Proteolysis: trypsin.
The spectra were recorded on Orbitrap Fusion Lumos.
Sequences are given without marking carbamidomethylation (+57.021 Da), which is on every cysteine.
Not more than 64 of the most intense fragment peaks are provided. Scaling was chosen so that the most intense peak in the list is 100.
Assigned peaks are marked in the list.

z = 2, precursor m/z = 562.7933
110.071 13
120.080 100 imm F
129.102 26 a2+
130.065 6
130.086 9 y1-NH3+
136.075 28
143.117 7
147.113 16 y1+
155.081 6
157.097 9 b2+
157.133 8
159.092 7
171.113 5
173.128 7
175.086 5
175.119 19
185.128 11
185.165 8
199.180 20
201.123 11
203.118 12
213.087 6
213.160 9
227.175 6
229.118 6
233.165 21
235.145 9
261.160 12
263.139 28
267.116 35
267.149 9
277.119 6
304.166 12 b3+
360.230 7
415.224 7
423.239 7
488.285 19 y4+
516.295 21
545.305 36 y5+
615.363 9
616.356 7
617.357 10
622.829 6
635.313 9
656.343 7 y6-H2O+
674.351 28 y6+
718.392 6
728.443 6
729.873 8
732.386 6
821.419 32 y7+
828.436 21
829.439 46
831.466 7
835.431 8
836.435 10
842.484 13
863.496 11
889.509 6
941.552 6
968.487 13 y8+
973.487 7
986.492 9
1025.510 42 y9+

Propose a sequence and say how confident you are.
1. VGFFEGPPFK, confident, 99%

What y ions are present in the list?
y1, y4, y5, y6, y7, y8 and y9.